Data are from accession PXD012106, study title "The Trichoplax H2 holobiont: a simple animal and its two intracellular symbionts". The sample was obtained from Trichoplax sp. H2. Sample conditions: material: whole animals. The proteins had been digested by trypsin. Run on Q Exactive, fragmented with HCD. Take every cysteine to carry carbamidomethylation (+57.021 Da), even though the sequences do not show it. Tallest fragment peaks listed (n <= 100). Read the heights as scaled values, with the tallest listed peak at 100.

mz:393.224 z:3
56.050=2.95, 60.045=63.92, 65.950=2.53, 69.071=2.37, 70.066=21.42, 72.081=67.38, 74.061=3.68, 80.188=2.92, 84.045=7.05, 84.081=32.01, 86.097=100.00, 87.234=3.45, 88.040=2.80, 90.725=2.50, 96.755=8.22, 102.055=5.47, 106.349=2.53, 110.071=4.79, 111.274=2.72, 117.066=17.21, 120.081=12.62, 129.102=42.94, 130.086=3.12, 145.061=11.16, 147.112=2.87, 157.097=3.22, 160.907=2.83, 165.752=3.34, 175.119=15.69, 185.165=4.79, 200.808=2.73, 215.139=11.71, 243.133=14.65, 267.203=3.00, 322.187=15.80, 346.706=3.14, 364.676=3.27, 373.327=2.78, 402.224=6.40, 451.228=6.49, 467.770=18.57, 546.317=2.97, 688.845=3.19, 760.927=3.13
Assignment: SGVLEIKEFR
Confidence: near certain
Mods: none
Molecular formula: C53H88N14O16
Explained intensity: 82%
Bonds covered: 6 of 9
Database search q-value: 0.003
Measured neutral mass: 1176.650 Da
Ion assignments:
- 175.119: y1
- 322.187: y2
- 451.228: y3
- 346.706: y5^2+
- 467.770: y7^2+
- 145.061: b2
- 402.224: y6-H2O^2+
- 60.045: a1
- 117.066: a2
- 129.102: int(GV-CO)
- 157.097: int(GV)
- 215.139: int(LE-CO)
- 243.133: int(LE)
- 72.081: immonium V
- 84.045: immonium E-H2O
- 84.081: immonium K-NH3
- 86.097: immonium L/I
- 102.055: immonium E
- 120.081: immonium F